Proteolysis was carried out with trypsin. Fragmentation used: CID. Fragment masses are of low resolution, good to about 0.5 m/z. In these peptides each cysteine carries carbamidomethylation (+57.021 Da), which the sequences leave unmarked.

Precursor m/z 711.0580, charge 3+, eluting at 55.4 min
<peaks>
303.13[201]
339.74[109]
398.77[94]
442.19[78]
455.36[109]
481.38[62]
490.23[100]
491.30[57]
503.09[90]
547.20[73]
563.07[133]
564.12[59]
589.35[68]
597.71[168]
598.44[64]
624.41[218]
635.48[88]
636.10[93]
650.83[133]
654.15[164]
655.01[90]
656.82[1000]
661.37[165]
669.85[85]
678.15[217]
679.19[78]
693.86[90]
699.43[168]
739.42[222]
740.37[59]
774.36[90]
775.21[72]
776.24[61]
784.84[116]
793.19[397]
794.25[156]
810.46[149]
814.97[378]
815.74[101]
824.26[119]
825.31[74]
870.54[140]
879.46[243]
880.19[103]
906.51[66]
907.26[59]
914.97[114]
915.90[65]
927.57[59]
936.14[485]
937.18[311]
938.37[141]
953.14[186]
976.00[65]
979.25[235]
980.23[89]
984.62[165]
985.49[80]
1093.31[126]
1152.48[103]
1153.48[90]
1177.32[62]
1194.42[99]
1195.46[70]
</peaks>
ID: unidentified
Observed mass: 2130.152 Da